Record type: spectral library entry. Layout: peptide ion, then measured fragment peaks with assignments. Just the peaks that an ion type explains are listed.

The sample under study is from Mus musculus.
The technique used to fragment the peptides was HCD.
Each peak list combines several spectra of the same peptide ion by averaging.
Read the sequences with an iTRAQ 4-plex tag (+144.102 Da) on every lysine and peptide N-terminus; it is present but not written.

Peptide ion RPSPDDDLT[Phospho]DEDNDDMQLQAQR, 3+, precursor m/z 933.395
101.071 [6.9] immonium Q, 102.055 [3.5] immonium E, 104.053 [6.3] immonium M, 145.108 [3.7] intact tag
158.092 [4.3] y(1)-NH3, 175.118 [40.2] y(1), 230.076 [7.3] internal-DN, 242.149 [3.8] internal-QL
245.076 [4.8] internal-DE, 260.105 [4.6] internal-MQ, 286.150 [8.1] y(2)-NH3, 301.211 [15.1] b(1)
303.176 [26.5] y(2), 328.113 [7.4] internal-PDD, 345.103 [5.5] internal-DND, 349.190 [18.6] b(5)++
357.186 [6.0] y(3)-NH3, 374.213 [73.3] y(3), 406.703 [33.0] b(6)++, 443.143 [6.4] internal-PDDD
455.212 [6.7] b(7)-H2O++, 464.217 [100.0] b(7)++, 467.287 [7.8] b(3)-H2O, 484.262 [7.1] y(4)-H2O
485.298 [3.5] b(3), 502.272 [74.5] y(4), 520.759 [11.5] b(8)++, 556.221 [4.5] internal-PDDDL
562.277 [31.9] b(9)-H3PO4++, 598.331 [4.5] y(5)-NH3, 615.355 [76.1] y(5), 619.790 [69.2] b(10)-H3PO4++
684.312 [16.6] b(11)-H3PO4++, 697.373 [35.1] b(5), 726.388 [13.7] y(6)-NH3, 741.825 [26.5] b(12)-H3PO4++
743.415 [46.2] y(6), 798.847 [9.1] b(13)-H3PO4++, 812.400 [43.1] b(6), 856.354 [13.2] b(14)-H3PO4++
874.454 [37.9] y(7), 913.873 [31.4] b(15)-H3PO4++, 927.426 [53.8] b(7), 972.457 [4.0] y(8)-NH3
979.393 [6.9] b(16)-H3PO4++, 989.480 [29.5] y(8), 1040.513 [11.3] b(8), 1043.423 [7.6] b(17)-H3PO4++
1104.506 [17.0] y(9), 1123.550 [9.0] b(9)-H3PO4, 1201.523 [4.2] y(10)-NH3, 1218.548 [14.6] y(10)
1238.575 [12.3] b(10)-H3PO4, 1333.574 [10.1] y(11), 1444.614 [3.5] y(12)-H2O, 1445.601 [4.8] y(12)-NH3
1462.620 [4.8] y(12), 1482.646 [3.8] b(12)-H3PO4
Confidence: very high, 99%

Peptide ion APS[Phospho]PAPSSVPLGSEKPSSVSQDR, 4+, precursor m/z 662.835
101.071 [4.4] immonium Q, 102.055 [10.3] immonium E, 145.108 [15.9] intact tag, 157.097 [7.4] internal-PS-CO
167.082 [9.3] internal-PS-H2O, 175.119 [25.3] y(1), 183.150 [29.9] internal-PL-CO, 185.092 [9.3] internal-PS
211.144 [10.7] internal-PL, 216.146 [3.9] b(1), 254.113 [20.2] internal-PSS-H2O, 268.166 [3.9] internal-PLG
272.125 [6.9] internal-PSS, 353.182 [6.0] internal-PAPS, 382.221 [29.6] b(3)-H3PO4, 433.149 [7.4] internal-PS[Phospho]PA
479.275 [9.6] b(4)-H3PO4, 505.236 [6.3] y(4), 544.291 [14.6] y(14)+++, 546.302 [8.0] internal-GSEK
550.313 [22.9] b(5)-H3PO4, 574.315 [12.2] y(9)++, 620.288 [6.6] a(5), 638.833 [4.1] y(10)++
639.344 [5.0] y(10)++ iso1, 648.287 [44.2] b(5), 682.350 [8.0] y(11)++, 691.338 [3.3] y(6)
701.854 [5.1] y(12)-H2O++, 710.862 [52.3] y(12)++, 756.440 [11.6] internal-PLGSEK, 767.404 [24.5] y(13)++
806.926 [7.6] y(14)-H2O++, 807.430 [9.5] y(14)-H2O++ iso1, 815.931 [100.0] y(14)++, 875.422 [30.1] y(8)
901.393 [13.5] b(8)-H2O, 920.502 [4.0] b(9)-H3PO4, 1000.471 [7.5] b(9)-H2O, 1001.019 [4.3] y(18)++
1001.507 [6.9] y(18)++ iso1
Confidence: very high, 99%

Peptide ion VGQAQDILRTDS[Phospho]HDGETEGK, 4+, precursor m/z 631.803
110.071 [19.8] immonium H, 145.107 [19.0] intact tag, 216.183 [8.0] a(1), 244.178 [6.1] b(1)
291.216 [18.3] y(1), 348.237 [92.1] y(2), 429.258 [12.5] b(3), 459.268 [16.8] y(3)-H2O
477.279 [45.1] y(3), 500.295 [10.8] b(4), 543.253 [6.3] y(9)-H3PO4++, 563.330 [6.1] b(9)++
578.327 [72.6] y(4), 607.310 [53.2] prec-H3PO4++++, 607.562 [100.0] prec-H3PO4++++ iso1, 607.811 [92.4] prec-H3PO4++++ iso2
608.054 [27.8] prec-H3PO4++++ iso3, 671.367 [17.1] b(11)++, 671.866 [22.4] b(11)++ iso1, 689.360 [6.4] y(5)-H2O
705.878 [20.8] b(12)-H3PO4++, 707.368 [9.8] y(5), 743.382 [33.8] b(6), 746.384 [9.1] y(6)-H2O
764.393 [43.6] y(6), 774.409 [14.3] b(13)-H3PO4++, 831.920 [4.9] b(14)-H3PO4++, 832.418 [5.9] b(14)-H3PO4++ iso1
861.414 [4.8] y(7)-H2O, 879.422 [19.9] y(7)
Confidence: very high, 98%

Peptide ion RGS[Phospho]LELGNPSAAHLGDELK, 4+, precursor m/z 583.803
102.055 [9.1] immonium E, 110.072 [83.3] immonium H, 145.109 [11.2] intact tag, 157.098 [8.1] internal-PS-CO
167.081 [10.3] internal-PS-H2O, 172.072 [6.5] internal-GN, 185.092 [7.7] internal-PS, 209.104 [8.2] internal-AH
214.131 [38.2] b(3)-H3PO4++, 223.156 [6.4] internal-HL-CO, 238.119 [10.9] internal-PSA-H2O, 251.150 [10.2] internal-HL
256.129 [11.8] internal-PSA, 263.118 [11.6] b(3)++, 270.672 [56.1] b(4)-H3PO4++, 280.140 [5.0] internal-AAH
285.156 [6.6] internal-LGN, 291.215 [57.8] y(1), 322.190 [5.0] internal-AHL, 327.166 [8.9] internal-PSAA
335.194 [51.8] b(5)-H3PO4++, 367.172 [5.0] internal-SAAH, 384.182 [58.2] b(5)++, 391.736 [22.4] b(6)-H3PO4++
404.300 [35.5] y(2), 420.247 [20.1] b(7)-H3PO4++, 427.255 [19.2] b(3)-H3PO4, 427.902 [25.3] y(11)+++
440.725 [16.4] b(6)++, 464.226 [18.8] internal-PSAAH, 469.234 [13.1] b(7)++, 477.269 [30.6] b(8)-H3PO4++
513.791 [8.9] y(8)++, 515.332 [14.7] y(3)-H2O, 526.257 [18.7] b(8)++, 533.344 [31.5] y(3)
540.340 [12.4] b(4)-H3PO4, 549.311 [14.9] y(9)++, 577.312 [12.2] internal-PSAAHL, 592.824 [21.9] y(10)++
609.293 [8.9] b(10)-H2O++, 632.344 [8.9] y(11)-H2O++, 640.348 [6.8] b(12)-H3PO4++, 641.350 [56.8] y(11)++
648.370 [14.1] y(4), 669.380 [28.9] b(5)-H3PO4, 687.383 [7.4] y(5)-H2O, 698.368 [6.1] y(12)++
705.391 [100.0] y(5), 718.372 [5.6] y(13)-NH3++, 726.883 [11.6] y(13)++, 727.385 [12.5] y(13)++ iso1
767.358 [27.6] b(5), 782.465 [6.2] b(6)-H3PO4, 818.476 [56.9] y(6), 839.486 [16.7] b(7)-H3PO4
880.441 [5.3] b(6), 953.529 [17.1] b(8)-H3PO4, 955.534 [26.1] y(7), 1026.568 [11.2] y(8)
1051.511 [9.7] b(8), 1097.608 [6.5] y(9)
Confidence: very high, 99%